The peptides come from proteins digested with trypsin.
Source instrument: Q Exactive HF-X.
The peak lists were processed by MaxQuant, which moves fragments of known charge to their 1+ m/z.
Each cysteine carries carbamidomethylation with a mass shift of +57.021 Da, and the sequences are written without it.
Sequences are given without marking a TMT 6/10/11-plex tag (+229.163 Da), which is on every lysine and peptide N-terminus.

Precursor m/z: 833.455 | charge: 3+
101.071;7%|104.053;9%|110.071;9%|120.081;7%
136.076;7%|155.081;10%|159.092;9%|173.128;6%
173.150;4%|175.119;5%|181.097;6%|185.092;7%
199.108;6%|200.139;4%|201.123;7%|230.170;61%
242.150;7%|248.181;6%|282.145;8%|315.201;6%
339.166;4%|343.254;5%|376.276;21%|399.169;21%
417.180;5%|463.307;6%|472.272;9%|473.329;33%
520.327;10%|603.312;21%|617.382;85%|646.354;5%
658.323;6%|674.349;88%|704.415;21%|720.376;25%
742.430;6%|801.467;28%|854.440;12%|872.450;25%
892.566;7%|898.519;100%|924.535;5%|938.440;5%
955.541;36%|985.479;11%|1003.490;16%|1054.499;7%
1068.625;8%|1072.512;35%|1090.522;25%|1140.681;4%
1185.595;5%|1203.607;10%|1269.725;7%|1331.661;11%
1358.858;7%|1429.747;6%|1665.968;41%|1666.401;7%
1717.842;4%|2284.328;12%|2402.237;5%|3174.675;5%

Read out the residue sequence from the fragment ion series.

Converting the precursor at m/z 833.455 (3+) to neutral mass gives 2497.343 Da.

We read the y series from the C-terminus, starting from water plus a proton (19.018):
y1 376.276: +357.258 = K(+229.16)
y2 463.307: +87.031 = S
y3 520.327: +57.020 = G
y4 617.382: +97.055 = P
y5 704.415: +87.033 = S
y6 801.467: +97.052 = P
y7 898.519: +97.052 = P
y8 955.541: +57.022 = G
y9 1068.625: +113.084 = L/I
Last y ion to MH+: 1429.73 = a gap, not read here

Reading from the N-terminal end, the b series starts at a proton (1.007):
b2 472.272: +471.265 = a gap that could be N + Q, after taking off the terminal +229.16
b3 603.312: +131.040 = M
b4 674.349: +71.037 = A
b6 872.450: +198.101 = a gap that could be P + T
b7 1003.490: +131.040 = M
b8 1090.522: +87.032 = S
b9 1203.607: +113.085 = L/I
b10 1331.661: +128.054 = Q

Joining the ladders at b 1331.661 and y 1068.625: 99.07 = V

That gives <471.265>MA<198.101>MSLQVLGPPSPGSK; these steps do not settle the rest. Mass does not tell L from I, so L stands for either.

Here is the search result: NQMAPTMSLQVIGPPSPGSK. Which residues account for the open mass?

(+229.16)-NQ accounts for the 471.265 gap (calc. 471.264).
PT accounts for the 198.101 gap (calc. 198.100).
Whole peptide: calculated 2497.344 Da, measured 2497.343.

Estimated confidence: almost certain, 99%
Identified fragments: 101.071 is immonium Q; 104.053 is immonium M; 155.081 is int(GP); 173.128 is int(SL-CO); 181.097 is int(PT-H2O); 185.092 is int(PS); 199.108 is int(PT); 201.123 is int(SL); 230.170 is whole tag; 242.150 is int(LQ); 282.145 is int(PPS); 339.166 is int(GPPS); 376.276 is y1; 417.180 is int(PTMS); 463.307 is y2; 472.272 is b2; 520.327 is y3; 603.312 is b3; 617.382 is y4; 646.354 is a4; 658.323 is int(PTMSLQ); 674.349 is b4; 704.415 is y5; 801.467 is y6; 854.440 is b6-H2O; 872.450 is b6; 898.519 is y7; 955.541 is y8; 985.479 is b7-H2O; 1003.490 is b7; 1068.625 is y9; 1072.512 is b8-H2O; 1090.522 is b8; 1185.595 is b9-H2O; 1203.607 is b9; 1331.661 is b10